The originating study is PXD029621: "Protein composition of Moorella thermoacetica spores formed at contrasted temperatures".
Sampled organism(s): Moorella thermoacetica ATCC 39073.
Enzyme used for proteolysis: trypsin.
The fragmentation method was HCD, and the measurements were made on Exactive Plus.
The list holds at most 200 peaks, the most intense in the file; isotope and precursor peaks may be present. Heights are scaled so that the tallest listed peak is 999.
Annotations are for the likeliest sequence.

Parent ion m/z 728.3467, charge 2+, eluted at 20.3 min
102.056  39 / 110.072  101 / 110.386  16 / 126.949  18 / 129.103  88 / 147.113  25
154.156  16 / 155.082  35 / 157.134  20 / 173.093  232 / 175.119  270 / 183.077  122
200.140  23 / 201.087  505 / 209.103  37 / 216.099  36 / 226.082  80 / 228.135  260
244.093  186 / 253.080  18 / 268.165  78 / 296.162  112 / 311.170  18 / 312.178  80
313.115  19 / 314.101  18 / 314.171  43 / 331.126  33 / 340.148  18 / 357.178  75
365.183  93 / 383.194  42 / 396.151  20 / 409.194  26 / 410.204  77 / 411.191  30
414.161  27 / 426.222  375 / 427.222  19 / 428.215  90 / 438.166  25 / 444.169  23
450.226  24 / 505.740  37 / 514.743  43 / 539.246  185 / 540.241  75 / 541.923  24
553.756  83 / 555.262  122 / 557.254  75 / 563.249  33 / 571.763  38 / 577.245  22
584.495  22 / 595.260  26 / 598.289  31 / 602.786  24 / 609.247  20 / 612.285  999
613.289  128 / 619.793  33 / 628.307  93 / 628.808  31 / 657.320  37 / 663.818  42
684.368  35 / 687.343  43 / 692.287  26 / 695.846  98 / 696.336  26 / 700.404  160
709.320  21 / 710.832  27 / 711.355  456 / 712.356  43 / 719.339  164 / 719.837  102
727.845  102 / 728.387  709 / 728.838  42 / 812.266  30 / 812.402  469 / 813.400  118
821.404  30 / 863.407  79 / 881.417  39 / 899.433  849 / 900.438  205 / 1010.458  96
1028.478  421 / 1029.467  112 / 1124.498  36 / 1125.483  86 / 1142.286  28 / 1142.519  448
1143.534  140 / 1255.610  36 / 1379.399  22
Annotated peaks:
175.119  y1+
312.178  y2+
426.222  y4+
555.262  y5+
612.285  y6+
711.355  y7+
812.402  y8+
899.433  y9+
1028.478  y10+
514.743  y10++
1142.519  y11+
571.763  y11++
1255.610  y12+
628.307  y12++
663.818  y13++
201.087  b2+
314.171  b3+
428.215  b4+
557.254  b5+
409.194  y4-NH3+
595.260  y6-NH3+
881.417  y9-H2O+
1010.458  y10-H2O+
505.740  y10-H2O++
563.249  y11-NH3++
619.793  y12-NH3++
183.077  b2-H2O+
296.162  b3-H2O+
410.204  b4-H2O+
411.191  b4-NH3+
539.246  b5-H2O+
102.056  a1+
173.093  a2+
719.339  precursor-H2O++
200.140  internal LN-CO
216.099  internal NE-CO
226.082  internal NE-H2O
228.135  internal LN
244.093  internal NE
313.115  internal NES-H2O
331.126  internal NES
357.178  internal LNE
110.072  imm(H)
427.222  y4+ 13C
613.289  y6+ 13C
628.808  y12++ 13C
712.356  y7+ 13C
719.837  precursor-H2O++ 13C
813.400  y8+ 13C
900.438  y9+ 13C
Best candidate: EALNESTVGEGGHR
Match probability: 99%
Alternative assignments: -
Modified residues: none | Formula: C58H94N20O24 | Monoisotopic mass: 1454.6750 Da | Share of listed intensity explained: 74% | Bond coverage: 12 of 13 | Residues whose order the peaks leave open: none